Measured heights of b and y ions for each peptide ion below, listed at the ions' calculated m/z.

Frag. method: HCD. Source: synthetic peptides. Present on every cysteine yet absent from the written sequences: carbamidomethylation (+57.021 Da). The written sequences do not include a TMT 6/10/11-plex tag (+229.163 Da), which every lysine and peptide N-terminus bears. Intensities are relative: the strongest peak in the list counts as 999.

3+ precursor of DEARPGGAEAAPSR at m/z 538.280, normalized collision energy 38
627.817 | 999 [b11 2+]
592.299 | 799 [b10 2+]
912.453 | 789 [y10]
175.119 | 669 [y1]
556.780 | 649 [b9 2+]
570.299 | 619 [y12 2+]
351.193 | 599 [b4 2+]
501.278 | 569 [y5]
474.240 | 559 [b2]
634.821 | 519 [y13 2+]
345.197 | 360 [b1]
359.204 | 350 [y3]
545.277 | 300 [b3]
719.860 | 300 [b13 2+]
815.401 | 300 [y9]
456.730 | 260 [y10 2+]
630.321 | 230 [y6]
758.379 | 220 [y8]
430.241 | 200 [y4]
701.358 | 160 [y7]
676.344 | 100 [b12 2+]
492.259 | 80 [b8 2+]
534.781 | 50 [y11 2+]
180.106 | 40 [y3 2+]
1112.553 | 30 [b9]
1183.590 | 30 [b10]
1254.628 | 30 [b11]
262.151 | 20 [y2]

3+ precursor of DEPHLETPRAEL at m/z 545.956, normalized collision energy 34
354.679 | 999 [b4 2+]
474.240 | 999 [b2]
571.292 | 509 [b3]
815.426 | 460 [y7]
928.510 | 400 [y8]
345.197 | 360 [b1]
686.383 | 240 [y6]
581.814 | 220 [y10 2+]
585.336 | 200 [y5]
533.288 | 180 [y9 2+]
475.743 | 150 [b6 2+]
708.351 | 150 [b4]
411.221 | 120 [b5 2+]
526.267 | 60 [b7 2+]
132.102 | 40 [y1]
1065.569 | 30 [y9]
332.182 | 20 [y3]
488.283 | 20 [y4]
752.883 | 10 [b11 2+]

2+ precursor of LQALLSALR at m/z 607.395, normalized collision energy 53
175.119 | 999 [y1]
542.350 | 859 [b3]
471.313 | 739 [b2]
343.254 | 490 [b1]
655.434 | 400 [b4]
288.203 | 100 [y2]
359.240 | 100 [y3]
446.272 | 80 [y4]
768.518 | 80 [b5]
559.356 | 50 [y5]
743.477 | 30 [y7]
672.440 | 20 [y6]
855.550 | 20 [b6]
871.536 | 20 [y8]

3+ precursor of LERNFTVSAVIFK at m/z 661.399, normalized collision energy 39
523.344 | 999 [y2]
624.351 | 699 [b9 2+]
636.428 | 669 [y3]
376.276 | 649 [y1]
673.885 | 609 [b10 2+]
588.832 | 559 [b8 2+]
735.497 | 240 [y4]
495.782 | 220 [b6 2+]
893.566 | 180 [y6]
730.427 | 170 [b11 2+]
343.254 | 150 [b1]
545.316 | 140 [b7 2+]
806.534 | 120 [y5]
314.703 | 80 [b3 2+]
1247.695 | 70 [b9]
371.724 | 60 [b4 2+]
820.472 | 60 [y12 2+]
1346.763 | 60 [b10]
445.258 | 50 [b5 2+]
472.297 | 50 [b2]
990.557 | 50 [b6]
992.634 | 50 [y7]
1089.625 | 40 [b7]
628.398 | 30 [b3]
755.951 | 30 [y11 2+]
1176.657 | 20 [b8]